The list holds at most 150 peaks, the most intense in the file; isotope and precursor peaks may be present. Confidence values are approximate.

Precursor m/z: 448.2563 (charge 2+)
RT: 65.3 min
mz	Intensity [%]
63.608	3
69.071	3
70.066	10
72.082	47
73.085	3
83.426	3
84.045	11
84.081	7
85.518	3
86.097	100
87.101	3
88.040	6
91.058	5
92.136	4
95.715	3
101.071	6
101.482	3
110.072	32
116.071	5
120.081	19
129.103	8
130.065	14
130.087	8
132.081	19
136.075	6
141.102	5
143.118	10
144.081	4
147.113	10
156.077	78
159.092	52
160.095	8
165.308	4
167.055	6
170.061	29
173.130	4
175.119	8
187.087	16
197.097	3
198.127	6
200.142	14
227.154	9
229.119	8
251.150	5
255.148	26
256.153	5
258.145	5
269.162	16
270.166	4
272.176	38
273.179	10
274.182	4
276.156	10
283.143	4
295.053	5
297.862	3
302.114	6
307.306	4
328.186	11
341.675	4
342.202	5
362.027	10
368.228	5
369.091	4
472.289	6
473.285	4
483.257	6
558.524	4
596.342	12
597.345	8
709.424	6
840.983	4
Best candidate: WILDVLH (99%)
Modifications: none; Formula: C44H66N10O10; Precursor mass error: +1.9 ppm; Intensity explained: 56%; Bond coverage: 6 of 6; Observed mass: 894.498 Da; Specificity: one end was not made by the enzyme; Order taken from the database: none
Annotation:
ion	m/z
immonium V	72.082
immonium V 13C	73.085
immonium L/I	86.097
immonium L/I 13C	87.101
immonium D	88.040
immonium H	110.072
y1	156.077
immonium W	159.092
immonium W 13C	160.095
internal-LD	229.119
y2-H2O	251.150
y2	269.162
y2 13C	270.166
a2	272.176
a2 13C	273.179
a2 13C2	274.182
internal-LDV	328.186
internal-ILD	342.202
y3	368.228
y4	483.257
y5	596.342
y5 13C	597.345
y6	709.424

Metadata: Digestion protease: trypsin. Fragmentation was carried out by HCD.